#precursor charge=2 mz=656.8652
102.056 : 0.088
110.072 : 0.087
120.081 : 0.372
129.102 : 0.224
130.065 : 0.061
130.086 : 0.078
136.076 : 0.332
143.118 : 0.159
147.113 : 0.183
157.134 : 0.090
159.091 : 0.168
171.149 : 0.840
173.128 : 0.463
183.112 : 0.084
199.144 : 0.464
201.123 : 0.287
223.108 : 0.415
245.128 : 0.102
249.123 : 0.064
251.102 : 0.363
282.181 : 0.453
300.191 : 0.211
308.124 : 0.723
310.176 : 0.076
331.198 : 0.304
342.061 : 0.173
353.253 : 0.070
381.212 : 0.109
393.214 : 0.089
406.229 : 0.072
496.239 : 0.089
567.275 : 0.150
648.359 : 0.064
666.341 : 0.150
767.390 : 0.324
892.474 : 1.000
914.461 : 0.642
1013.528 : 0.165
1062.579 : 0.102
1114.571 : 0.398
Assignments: a2 = 171.149; y8 = 914.461; b2 = 199.144; internal VT-CO = 173.128; b3-H2O = 282.181; y10 = 1114.571; imm(F) = 120.081; imm(Y) = 136.076; y7 = 767.390; internal VT = 201.123; y1-H2O = 129.102; b3 = 300.191; y1 = 147.113; y9 = 1013.528; y5 = 567.275; y6 = 666.341; y3 = 381.212; y4 = 496.239; internal VT-H2O = 183.112; y1-NH3 = 130.086; y2 = 310.176; internal FT = 249.123
Putative peptide: VVTVFTVADAYK
Probability: 0.90
Elemental formula: C62H97N13O18; Mass error: +6.4 ppm; Matched intensity: 60%; Backbone bonds with an ion: 10 of 11

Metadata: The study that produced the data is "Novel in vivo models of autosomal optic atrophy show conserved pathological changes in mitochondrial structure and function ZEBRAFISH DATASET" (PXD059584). Species sampled: Danio rerio. The study tests how loss of Opa1, the gene behind autosomal optic atrophy, affects mitochondrial proteins in vivo, using zebrafish opa1 crispant larvae. Heads of opa1 crispant and buffer-injected control larvae at about 123 hours post fertilisation were compared by label-free proteomics. Experimental condition: material: larval heads. Protein cleavage by trypsin. The measurements were made on Q Exactive. Note that fragments of known charge are reported as if singly charged.